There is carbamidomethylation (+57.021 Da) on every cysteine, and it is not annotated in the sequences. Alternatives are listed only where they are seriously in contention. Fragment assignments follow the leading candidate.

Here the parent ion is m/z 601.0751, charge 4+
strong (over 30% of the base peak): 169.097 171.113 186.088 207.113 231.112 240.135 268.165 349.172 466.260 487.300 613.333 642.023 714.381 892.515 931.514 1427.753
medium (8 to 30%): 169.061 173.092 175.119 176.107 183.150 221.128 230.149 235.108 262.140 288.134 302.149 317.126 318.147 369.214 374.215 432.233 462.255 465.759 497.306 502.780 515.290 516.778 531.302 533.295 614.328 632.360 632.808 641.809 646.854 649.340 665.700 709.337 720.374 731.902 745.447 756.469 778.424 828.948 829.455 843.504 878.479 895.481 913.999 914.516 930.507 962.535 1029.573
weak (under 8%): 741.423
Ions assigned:
- internal-APA, 240.14
- y2, 262.14
- internal-PAV, 268.17
- b3-18, 288.13
- y3, 349.17
- internal-PAVT, 369.21
- y4, 462.26
- internal-PAVTK, 497.31
- y9^2, 515.29
- y5, 533.30
- y6, 632.36
- y18^3, 642.02
- y19^3, 665.70
- y13^2, 714.38
- y7, 745.45
- y14^2, 778.42
- y15^2, 828.95
- y15^2 13C, 829.46
- y16^2, 878.48
- y8, 892.52
- y17^2, 914.00
- y18^2, 962.54
- y9, 1029.57
- y13, 1427.75
Proposed sequence: ASFTAPAVTKPETAHFIVAISDK
Confidence in the match: very high
Other possibilities: none
Modified residues: none
Formula: C110H173N27O33
Calculated monoisotopic mass: 2400.2689 Da
Source protein: Salicylate hydroxylase (CCNA_00539, A0A0H3C627)
Location: 445-467
Organism: Caulobacter vibrioides
Order taken from the database: A1-T4, P11-A14, D22-K23

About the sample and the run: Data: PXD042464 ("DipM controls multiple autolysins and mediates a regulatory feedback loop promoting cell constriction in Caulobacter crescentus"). Organism of origin: Caulobacter vibrioides. Experimental condition: strain: NA1000 derivative; material: cells; extract: anti-FLAG co-immunoprecipitation after formaldehyde crosslinking. Peptides were produced with trypsin as the protease. The measurements used Q Exactive Plus as the mass spectrometer and HCD for fragmentation.